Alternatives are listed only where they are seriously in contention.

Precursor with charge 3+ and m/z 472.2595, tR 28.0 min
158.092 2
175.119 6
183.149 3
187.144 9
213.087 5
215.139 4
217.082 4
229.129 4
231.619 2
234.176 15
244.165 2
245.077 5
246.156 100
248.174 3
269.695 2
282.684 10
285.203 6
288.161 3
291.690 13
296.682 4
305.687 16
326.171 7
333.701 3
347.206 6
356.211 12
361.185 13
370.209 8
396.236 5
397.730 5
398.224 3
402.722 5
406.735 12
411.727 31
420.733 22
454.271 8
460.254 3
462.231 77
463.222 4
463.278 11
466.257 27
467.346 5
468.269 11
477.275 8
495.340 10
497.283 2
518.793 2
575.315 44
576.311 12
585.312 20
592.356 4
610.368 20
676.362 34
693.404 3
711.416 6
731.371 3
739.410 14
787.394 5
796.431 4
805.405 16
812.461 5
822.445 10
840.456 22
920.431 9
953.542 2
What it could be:
  RKPLDETITDAR [99%]
Modifications: none
Backbone bonds with an ion: 9 of 11
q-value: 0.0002
Neutral mass: 1413.757 Da
Stretches of unproven order: R1-K2, P3-L4
Assignments:
y2	246.156
y4	462.231
y5	575.315
y6	676.362
b7-H2O^2+	411.727
precursor-H2O^3+	466.257
b7^2+	420.733
b7	840.456
b10^2+	585.312
b5	610.368
y7	805.405
b5^2+	305.687
b6	739.410
y3	361.185
b10-H2O^2+	576.311
b8-H2O^2+	468.269
b7-H2O	822.445
b4	495.340
TI-CO internal	187.144
y8	920.431
b6^2+	370.209
b8^2+	477.275
PLD internal	326.171
y1	175.119
b2	285.203
a6	711.416
y7-H2O	787.394
a4	467.346
DE internal	245.077
a7	812.461
TD internal	217.082
b5-H2O	592.356
TI internal	215.139
b5-H2O^2+	296.682
y2-NH3	229.129
y5^2+	288.161
b4^2+	248.174
y1-NH3	158.092
b8	953.542
y4^2+	231.619
b9-H2O^2+	518.793

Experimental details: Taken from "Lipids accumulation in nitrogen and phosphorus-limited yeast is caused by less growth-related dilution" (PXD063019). Species listed for the study: Yarrowia lipolytica and Rhodotorula toruloides. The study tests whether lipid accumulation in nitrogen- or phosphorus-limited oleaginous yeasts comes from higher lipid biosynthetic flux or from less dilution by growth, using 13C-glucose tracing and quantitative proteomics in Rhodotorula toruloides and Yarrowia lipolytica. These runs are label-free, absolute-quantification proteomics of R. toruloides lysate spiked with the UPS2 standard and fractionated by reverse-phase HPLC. Experimental condition: strain: IFO0880; material: cells; method: label-free data-dependent acquisition, Orbitrap Fusion Lumos. Protease: trypsin. Note that fragmentation was by HCD.